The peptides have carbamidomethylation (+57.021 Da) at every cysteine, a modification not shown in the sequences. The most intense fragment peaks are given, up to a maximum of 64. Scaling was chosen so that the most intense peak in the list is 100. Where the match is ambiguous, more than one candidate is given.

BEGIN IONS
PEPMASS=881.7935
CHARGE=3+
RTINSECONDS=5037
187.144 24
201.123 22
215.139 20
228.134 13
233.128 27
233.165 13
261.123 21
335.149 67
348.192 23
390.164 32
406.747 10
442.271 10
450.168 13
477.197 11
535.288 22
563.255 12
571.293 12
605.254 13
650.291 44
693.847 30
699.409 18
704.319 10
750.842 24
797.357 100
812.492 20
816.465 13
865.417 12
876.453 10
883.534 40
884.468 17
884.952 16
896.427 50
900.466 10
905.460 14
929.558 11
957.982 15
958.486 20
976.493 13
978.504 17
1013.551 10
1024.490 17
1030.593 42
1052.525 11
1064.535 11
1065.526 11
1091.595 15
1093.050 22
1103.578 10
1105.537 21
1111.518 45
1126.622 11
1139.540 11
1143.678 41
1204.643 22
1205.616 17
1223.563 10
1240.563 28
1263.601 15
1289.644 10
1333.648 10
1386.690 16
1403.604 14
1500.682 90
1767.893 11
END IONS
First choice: TLKEINIAFLPYESQVFSLDCR (probable)
Modified residues: only the fixed ones; Elemental formula: C120H187N29O36S; Share of listed intensity explained: 65%; Source protein: Protein ROP (100119538, A0A7M7LJ98); Protein positions: 129-150; Protein's organism: Nasonia vitripennis; Neutral mass: 2642.359 Da
Assignments:
187.14,a2
201.12,SL internal
215.14,b2
228.13,IN internal
233.13,PY-CO internal
261.12,PY internal
335.15,y2
348.19,FSL internal
390.16,PYE internal
406.75,b7 2+
442.27,b8 2+
450.17,y3
477.20,PYES internal
563.26,y4
605.25,PYESQ internal
650.29,y5
699.41,b6
750.84,y12 2+
797.36,y6
812.49,b7
883.53,b8
896.43,y7
1013.55,b9-NH3
1024.49,y8
1030.59,b9
1111.52,y9
1143.68,b10
1240.56,y10
1403.60,y11
1500.68,y12

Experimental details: Organism(s): Nasonia vitripennis. The protease used was trypsin. For these measurements the instrument was Q Exactive HF.